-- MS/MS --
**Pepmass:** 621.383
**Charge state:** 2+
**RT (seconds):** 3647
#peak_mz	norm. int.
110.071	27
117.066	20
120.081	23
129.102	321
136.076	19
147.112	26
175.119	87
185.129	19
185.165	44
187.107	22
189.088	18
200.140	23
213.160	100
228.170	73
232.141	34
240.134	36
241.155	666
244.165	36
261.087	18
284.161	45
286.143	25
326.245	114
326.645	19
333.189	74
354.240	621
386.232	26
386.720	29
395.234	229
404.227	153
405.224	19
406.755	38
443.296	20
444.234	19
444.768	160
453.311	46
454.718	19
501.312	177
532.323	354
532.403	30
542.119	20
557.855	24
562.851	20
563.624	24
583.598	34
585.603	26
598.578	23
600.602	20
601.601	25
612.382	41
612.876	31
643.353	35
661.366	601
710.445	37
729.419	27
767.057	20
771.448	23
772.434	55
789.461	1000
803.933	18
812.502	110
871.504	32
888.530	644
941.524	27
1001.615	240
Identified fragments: 175.119 y1 | 200.140 internal-KA | 213.160 a2 | 228.170 internal-VK | 232.141 y2 | 241.155 b2 | 326.245 a3 | 333.189 y3 | 354.240 b3 | 386.232 y7-H2O++ | 386.720 y7-NH3++ | 395.234 y7++ | 404.227 y4 | 444.768 y8++ | 453.311 b4 | 501.312 y9++ | 532.323 y5 | 557.855 y10++ | 612.382 parent-H2O++ | 612.876 parent-NH3++ | 643.353 y6-H2O | 661.366 y6 | 710.445 b6 | 771.448 y7-H2O | 772.434 y7-NH3 | 789.461 y7 | 871.504 y8-NH3 | 888.530 y8 | 1001.615 y9
First choice: [Formyl]-VILVKEKATGR
How sure: probable, 90%
Alternatives: none close
Modifications: formylation on the N-terminus
Formula: C55H100N16O16
Explained intensity: 82%
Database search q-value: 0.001
Protein: RAC-alpha serine/threonine-protein kinase (AKT1, P31749)
Protein's organism: Homo sapiens
Neutral mass: 1240.751 Da

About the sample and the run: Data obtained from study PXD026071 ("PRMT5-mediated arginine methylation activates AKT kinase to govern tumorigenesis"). Organism of origin: Homo sapiens. The study asks whether arginine methylation directly regulates AKT kinase activity and identifies PRMT5-mediated symmetric dimethylation of AKT1 at R391. For mass spectrometry, HA-AKT1 was expressed in HEK293T cells, immunoprecipitated, gel-purified and digested to map the methylation site. Recorded for this sample: strain: HEK293T; material: cells; genotype: HA-AKT1 overexpression; time: 48 h post transfection; extract: HA immunoprecipitation, AKT1 gel band. Digestion of the proteins employed trypsin. Fragment spectra were generated by HCD and measured on Orbitrap Fusion Lumos.